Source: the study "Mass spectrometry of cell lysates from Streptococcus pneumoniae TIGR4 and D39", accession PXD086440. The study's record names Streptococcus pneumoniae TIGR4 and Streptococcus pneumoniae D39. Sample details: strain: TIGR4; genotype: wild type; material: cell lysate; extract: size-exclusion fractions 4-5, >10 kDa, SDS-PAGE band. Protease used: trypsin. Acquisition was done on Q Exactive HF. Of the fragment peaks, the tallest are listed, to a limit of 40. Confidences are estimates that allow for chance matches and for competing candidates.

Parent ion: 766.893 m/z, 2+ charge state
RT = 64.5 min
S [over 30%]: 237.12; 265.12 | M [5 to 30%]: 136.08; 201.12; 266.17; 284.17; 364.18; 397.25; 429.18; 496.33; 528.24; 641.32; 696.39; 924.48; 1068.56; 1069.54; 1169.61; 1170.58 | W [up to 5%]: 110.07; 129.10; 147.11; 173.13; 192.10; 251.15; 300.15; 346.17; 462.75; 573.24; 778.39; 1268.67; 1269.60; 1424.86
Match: TYVTGSPMAEVLHK
How sure: almost certain, 99%
Bond coverage: 9 of 13; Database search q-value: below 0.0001; From protein: UDP-N-acetylglucosamine 2-epimerase (cps4L, A0A0H2UNJ4); Residues: 179-192; Organism: Streptococcus pneumoniae; Measured neutral mass: 1531.771 Da; Stretches of unproven order: T1-Y2, G5-S6, P7-M8, A9-E10
Interpreted peaks: 110.07 immonium H | 129.10 y1-H2O+ | 136.08 immonium Y | 147.11 y1+ | 173.13 internal-VT-CO | 201.12 internal-VT | 237.12 a2+ | 265.12 b2+ | 284.17 y2+ | 300.15 internal-AEV | 346.17 b3-H2O+ | 364.18 b3+ | 397.25 y3+ | 429.18 internal-PMAE | 462.75 y8++ | 496.33 y4+ | 696.39 y6+ | 924.48 y8+ | 1068.56 y10+ | 1169.61 y11+ | 1268.67 y12+